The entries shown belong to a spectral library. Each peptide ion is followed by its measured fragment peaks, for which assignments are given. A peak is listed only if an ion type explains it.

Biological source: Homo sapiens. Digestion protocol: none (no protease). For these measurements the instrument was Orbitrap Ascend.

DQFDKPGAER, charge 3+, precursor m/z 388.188
120.0809	8	imm. F
129.0662	2	internal GA
175.1189	9	y1
226.0827	3	b2-H2O
226.1188	14	internal PGA
227.0662	6	b2-NH3
244.0928	4	b2
329.1872	11	y6^2+
375.1973	2	y3
432.2202	12	y4
451.2251	2	y8-H2O^2+
512.2470	3	y5-NH3
529.2732	100	y5
657.3699	4	y6
772.3997	15	y7
919.4637	14	y8
1030.4962	11	y9-NH3
ID confidence: 99%